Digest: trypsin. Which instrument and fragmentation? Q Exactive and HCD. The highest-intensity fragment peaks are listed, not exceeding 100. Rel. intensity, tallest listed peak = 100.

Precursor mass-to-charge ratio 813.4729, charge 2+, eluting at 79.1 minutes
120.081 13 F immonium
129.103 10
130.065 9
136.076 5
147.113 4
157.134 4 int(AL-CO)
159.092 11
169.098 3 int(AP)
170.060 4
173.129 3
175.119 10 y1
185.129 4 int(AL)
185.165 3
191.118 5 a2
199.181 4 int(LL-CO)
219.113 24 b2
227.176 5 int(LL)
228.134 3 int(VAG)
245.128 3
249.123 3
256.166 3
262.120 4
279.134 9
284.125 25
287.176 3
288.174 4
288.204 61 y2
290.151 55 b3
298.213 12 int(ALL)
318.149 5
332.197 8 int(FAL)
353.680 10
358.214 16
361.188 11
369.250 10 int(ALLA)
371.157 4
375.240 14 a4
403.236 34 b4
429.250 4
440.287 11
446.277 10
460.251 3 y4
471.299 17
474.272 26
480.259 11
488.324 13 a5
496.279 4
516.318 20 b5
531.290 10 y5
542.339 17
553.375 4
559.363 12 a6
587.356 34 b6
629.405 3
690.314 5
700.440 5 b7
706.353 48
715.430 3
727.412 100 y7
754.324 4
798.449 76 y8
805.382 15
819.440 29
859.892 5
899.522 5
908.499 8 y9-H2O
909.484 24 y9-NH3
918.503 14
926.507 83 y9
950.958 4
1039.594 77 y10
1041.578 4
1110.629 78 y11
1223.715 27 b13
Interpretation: AFALLALQAPVAGDLR 99%
Formula: C75H124N20O20
Monoisotopic mass: 1624.9301 Da
Error: +0.7 ppm
Bonds covered: 13 of 15
Precursor neutral mass: 1624.931 Da